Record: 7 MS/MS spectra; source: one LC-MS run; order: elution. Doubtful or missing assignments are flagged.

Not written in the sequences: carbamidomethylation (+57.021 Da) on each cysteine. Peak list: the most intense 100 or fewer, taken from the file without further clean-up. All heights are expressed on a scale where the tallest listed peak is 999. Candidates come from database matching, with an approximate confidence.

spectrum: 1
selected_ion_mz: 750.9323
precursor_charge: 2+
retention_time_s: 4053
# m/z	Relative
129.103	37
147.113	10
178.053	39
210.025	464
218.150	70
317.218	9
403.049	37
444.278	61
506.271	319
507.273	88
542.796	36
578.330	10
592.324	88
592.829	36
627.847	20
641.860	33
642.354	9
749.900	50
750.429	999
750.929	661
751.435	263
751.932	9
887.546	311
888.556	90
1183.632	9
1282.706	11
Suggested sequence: GGRVTKEDVVAAVAK with an M+1 precursor (possible, 60%); else none of these (possible, 40%)
Observed mass: 1499.850 Da (M+1 peak)
Peak assignments:
mz,ion
750.429,precursor^2
750.929,precursor^2 iso1
751.435,precursor^2 iso2
592.324,b12^2
218.150,y2
129.103,y1-H2O
592.829,b12^2 iso1
641.860,b13^2
1282.706,b13
147.113,y1
317.218,y3
1183.632,b12
751.932,precursor^2 iso3

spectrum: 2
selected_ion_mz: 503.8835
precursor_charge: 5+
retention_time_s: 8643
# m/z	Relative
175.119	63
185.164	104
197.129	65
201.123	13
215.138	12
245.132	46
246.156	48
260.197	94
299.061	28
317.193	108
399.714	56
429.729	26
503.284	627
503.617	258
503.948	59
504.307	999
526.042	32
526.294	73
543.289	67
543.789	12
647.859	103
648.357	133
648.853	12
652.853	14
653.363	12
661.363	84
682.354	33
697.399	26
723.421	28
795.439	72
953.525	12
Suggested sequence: ELGLPVKLHAEQLSSLHGSSLAAR with an M+2 precursor (probable, 90%)
Formula: C110H185N33O34
Intensity explained: 14%
Protein: Imidazolonepropionase (hutI, Q88CZ9)
Observed mass: 2514.381 Da (M+2 peak)
Order taken from the database: E1-L13, S14-L16, G18-L21
Peak assignments:
mz,ion
317.193,y3
661.363,y7
543.289,y11^2
175.119,y1
399.714,y8^2
246.156,y2
215.138,a2
543.789,y11^2 iso1

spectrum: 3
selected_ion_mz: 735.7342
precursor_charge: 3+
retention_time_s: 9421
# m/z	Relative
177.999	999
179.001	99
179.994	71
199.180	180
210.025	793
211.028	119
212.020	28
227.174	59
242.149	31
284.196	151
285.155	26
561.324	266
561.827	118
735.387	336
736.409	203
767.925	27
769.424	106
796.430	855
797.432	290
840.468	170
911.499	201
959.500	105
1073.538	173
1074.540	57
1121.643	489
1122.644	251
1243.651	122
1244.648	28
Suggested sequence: LGEQGALLDGQPLAASGHLIRS with an M+2 precursor (possible, 60%); else none of these (possible, 40%)
Observed mass: 2204.181 Da (M+2 peak)
Peak assignments:
mz,ion
1121.643,y11
561.324,y11^2
1122.644,y11 iso1
911.499,y9
840.468,y8
561.827,y11^2 iso1
769.424,y7
242.149,internal-GAL
767.925,y15^2

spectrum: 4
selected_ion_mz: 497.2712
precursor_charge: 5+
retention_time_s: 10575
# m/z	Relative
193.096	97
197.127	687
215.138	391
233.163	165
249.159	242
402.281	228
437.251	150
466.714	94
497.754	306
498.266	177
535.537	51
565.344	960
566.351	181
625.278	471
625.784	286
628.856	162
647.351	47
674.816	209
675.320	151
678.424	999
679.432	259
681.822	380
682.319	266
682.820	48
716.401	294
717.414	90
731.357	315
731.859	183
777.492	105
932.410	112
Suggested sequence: EIVAEHGFELVDHNLVLYVRK with an M+2 precursor (probable, 90%)
Formula: C114H178N30O32
Intensity explained: 41%
Protein: Ferric uptake regulation protein (fur, Q52083)
Observed mass: 2481.320 Da (M+2 peak)
Order taken from the database: E1-V11, D12-L15, V19-K21
Peak assignments:
mz,ion
678.424,y5
565.344,y4
215.138,a2
679.432,y5 iso1
402.281,y3
566.351,y4 iso1
628.856,y10^2
777.492,y6

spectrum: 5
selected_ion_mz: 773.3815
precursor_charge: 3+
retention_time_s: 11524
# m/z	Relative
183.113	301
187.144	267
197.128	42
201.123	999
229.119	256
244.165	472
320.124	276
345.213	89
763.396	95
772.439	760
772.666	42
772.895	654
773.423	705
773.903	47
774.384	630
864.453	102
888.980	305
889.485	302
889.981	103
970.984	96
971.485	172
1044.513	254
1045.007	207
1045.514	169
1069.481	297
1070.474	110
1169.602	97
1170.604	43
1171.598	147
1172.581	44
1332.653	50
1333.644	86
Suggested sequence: EVFGDVTVHYSAFTSSMLTPK with an M+2 precursor (probable, 90%)
Formula: C105H158N24O33S
Intensity explained: 43%
Protein: DUF4426 domain-containing protein (PP_5099, Q88CT1)
Observed mass: 2317.123 Da (M+2 peak)
Order taken from the database: E1-V2, G4-H9, S11-F13, S15-L18, P20-K21
Peak assignments:
mz,ion
201.123,a2
244.165,y2
320.124,internal-FGD
229.119,b2
1044.513,y19^2
1045.007,y19^2 iso1
971.485,y18^2 iso1
1045.514,y19^2 iso2
1171.598,y11 iso2
864.453,y8
1169.602,y11
970.984,y18^2
763.396,y7
345.213,y3
1332.653,y12
1170.604,y11 iso1

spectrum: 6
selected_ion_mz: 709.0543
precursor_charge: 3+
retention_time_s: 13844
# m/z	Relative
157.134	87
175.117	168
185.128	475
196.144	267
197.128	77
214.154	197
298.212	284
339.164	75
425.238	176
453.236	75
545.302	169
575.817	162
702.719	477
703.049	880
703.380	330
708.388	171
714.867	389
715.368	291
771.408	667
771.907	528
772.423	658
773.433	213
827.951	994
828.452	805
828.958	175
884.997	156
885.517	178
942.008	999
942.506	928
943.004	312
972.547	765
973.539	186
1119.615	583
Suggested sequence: QIDILIYDRLDYAPLFR with an M+1 precursor (probable, 90%)
Formula: C100H154N24O27
Intensity explained: 66%
Protein: DUF6602 domain-containing protein (PP_3707, Q88GL4)
Observed mass: 2124.141 Da (M+1 peak)
Order taken from the database: Q1-I2, D3-I4, Y7-D8, R9-F16
Peak assignments:
mz,ion
942.008,y15^2
827.951,y13^2
942.506,y15^2 iso1
703.049,precursor-NH3^3
828.452,y13^2 iso1
771.408,y12^2
771.907,y12^2 iso1
702.719,precursor-H2O^3
714.867,y11^2
703.380,precursor-NH3^3 iso1
943.004,y15^2 iso2
715.368,y11^2 iso1
214.154,a2
828.958,y13^2 iso2
175.117,y1
575.817,y9^2
339.164,b3-H2O
453.236,b4-NH3

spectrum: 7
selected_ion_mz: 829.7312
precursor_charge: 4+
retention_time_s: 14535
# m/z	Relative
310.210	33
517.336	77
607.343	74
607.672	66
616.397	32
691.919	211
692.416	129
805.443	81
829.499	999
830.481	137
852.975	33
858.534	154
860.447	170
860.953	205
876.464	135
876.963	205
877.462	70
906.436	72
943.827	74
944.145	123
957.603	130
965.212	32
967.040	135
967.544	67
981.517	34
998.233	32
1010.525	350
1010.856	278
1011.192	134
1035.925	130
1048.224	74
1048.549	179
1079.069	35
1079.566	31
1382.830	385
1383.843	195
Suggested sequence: LPLVTVSTDRIDFKHPIPAGSIVELVGTVIK with an M+1 precursor (possible, 60%); else none of these (possible, 40%)
Observed mass: 3314.896 Da (M+1 peak)
Peak assignments:
mz,ion
1382.830,y14
691.919,y14^2
1383.843,y14 iso1
858.534,y8
957.603,y9
692.416,y14^2 iso1
517.336,y5
607.343,b16^3
607.672,b16^3 iso1
852.975,b15-H2O^2

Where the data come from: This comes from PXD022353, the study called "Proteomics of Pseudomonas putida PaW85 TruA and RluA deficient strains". Sample species: Pseudomonas putida KT2440. Cells grown in M9 glucose + casamino acids to mid-log (OD580 ~1.0); whole-cell proteome trypsin digested; label-free LC-MS/MS on Agilent 1200 nanoLC with LTQ Orbitrap XL; MaxQuant/Perseus quantification. Conditions of this sample: strain: PaW85 (KT2440 isogenic); material: whole cells; genotype: rluA deletion; medium: M9 glucose + casamino acids; time: mid-log phase. Proteolytic enzyme: trypsin. Mass spectrometer: LTQ Orbitrap XL.